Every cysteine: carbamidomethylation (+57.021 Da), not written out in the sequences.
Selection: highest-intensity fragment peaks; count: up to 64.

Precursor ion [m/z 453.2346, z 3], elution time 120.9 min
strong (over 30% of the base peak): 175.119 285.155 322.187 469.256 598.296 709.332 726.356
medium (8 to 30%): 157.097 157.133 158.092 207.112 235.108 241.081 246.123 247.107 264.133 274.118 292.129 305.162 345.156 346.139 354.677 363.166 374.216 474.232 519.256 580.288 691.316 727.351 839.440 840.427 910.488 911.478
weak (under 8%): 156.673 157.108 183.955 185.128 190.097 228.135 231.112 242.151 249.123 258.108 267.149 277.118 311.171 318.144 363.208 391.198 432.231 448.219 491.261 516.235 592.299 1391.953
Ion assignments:
- b2, 157.097
- y1-H2O, 157.108
- int. AL-CO, 157.133
- y1-NH3, 158.092
- y1, 175.119
- int. AL, 185.128
- int. YA-CO, 207.112
- int. VQ, 228.135
- int. YA, 235.108
- int. LQ, 242.151
- int. EF-CO, 249.123
- int. QE, 258.108
- int. QY-CO, 264.133
- int. EF, 277.118
- b3, 285.155
- int. QY, 292.129
- y2-NH3, 305.162
- y2, 322.187
- y5-H2O++, 354.677
- int. QYA, 363.166
- int. VQY, 391.198
- b4, 448.219
- y3, 469.256
- a5, 491.261
- b5, 519.256
- y4-H2O, 580.288
- y9-H2O++, 592.299
- y4, 598.296
- y5-NH3, 709.332
- y5, 726.356
- y6, 839.440
Suggested sequence: GVQYALQEFFR (confident, 99%)
Chemical formula: C64H92N16O17
Precursor error: -0.5 ppm
Bond coverage: 9 of 10
Organism: Ruegeria pomeroyi

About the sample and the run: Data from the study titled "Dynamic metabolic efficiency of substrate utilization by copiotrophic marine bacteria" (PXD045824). The study covers Alteromonas macleodii and Ruegeria pomeroyi DSS-3. The enzyme used for digestion was trypsin. Analysis was carried out on Orbitrap Fusion.